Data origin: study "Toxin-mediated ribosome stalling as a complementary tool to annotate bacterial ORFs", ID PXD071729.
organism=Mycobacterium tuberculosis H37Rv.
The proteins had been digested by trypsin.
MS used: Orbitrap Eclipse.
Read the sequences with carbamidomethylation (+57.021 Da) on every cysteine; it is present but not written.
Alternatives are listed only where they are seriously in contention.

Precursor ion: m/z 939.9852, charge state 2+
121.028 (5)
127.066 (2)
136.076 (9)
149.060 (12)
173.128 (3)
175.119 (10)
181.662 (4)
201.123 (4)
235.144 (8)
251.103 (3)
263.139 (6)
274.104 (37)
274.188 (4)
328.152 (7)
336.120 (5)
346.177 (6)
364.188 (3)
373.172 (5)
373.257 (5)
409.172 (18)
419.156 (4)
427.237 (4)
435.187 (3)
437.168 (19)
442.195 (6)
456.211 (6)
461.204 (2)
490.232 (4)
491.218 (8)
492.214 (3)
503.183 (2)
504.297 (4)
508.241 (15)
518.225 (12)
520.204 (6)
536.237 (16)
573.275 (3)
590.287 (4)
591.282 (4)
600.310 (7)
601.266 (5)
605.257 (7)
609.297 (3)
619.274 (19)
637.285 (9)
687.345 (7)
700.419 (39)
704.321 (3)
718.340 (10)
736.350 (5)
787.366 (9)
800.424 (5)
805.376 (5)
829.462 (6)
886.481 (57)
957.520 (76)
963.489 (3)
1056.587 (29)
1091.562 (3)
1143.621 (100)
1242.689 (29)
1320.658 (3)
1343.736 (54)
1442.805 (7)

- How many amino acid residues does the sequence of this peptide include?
  Peptide length = 18 residues.

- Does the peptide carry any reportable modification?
  The answer is no.

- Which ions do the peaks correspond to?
  y(1) (175.12) | y(2) (274.19) | y(3) (373.26) | y(4) (504.30) | y(6) (700.42) | y(7) (829.46) | y(8) (886.48) | y(9) (957.52) | y(10) (1056.59) | y(11) (1143.62) | y(12) (1242.69) | y(13) (1343.74) | y(14) (1442.81) | b(3) (274.10) | b(4) (437.17) | b(5) (536.24) | b(6) (637.29) | b(7) (736.35) | b(4)-H2O (419.16) | b(5)-H2O (518.23) | b(6)-H2O (619.27) | b(7)-H2O (718.34) | b(8)-H2O (805.38) | a(4) (409.17) | a(5) (508.24) | internal VT-CO (173.13) | internal VT (201.12) | internal YV-CO (235.14) | internal YV (263.14) | internal GDY (336.12) | internal YVT-H2O (346.18) | internal YVT (364.19) | internal PVMV (427.24) | internal GDYV (435.19) | imm(Y) (136.08)

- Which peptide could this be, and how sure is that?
  TGDYVTVSVAGEPVMVVR (99%)
Another precursor seems to contribute: AIADSGNSVTQTAAVIGTAQYLSPEQAR, 3+, precursor 940.48. Ions: y(5) (600.31) | y(6) (687.35) | y(7) (800.42) | y(8) (963.49) | y(12) (1320.66)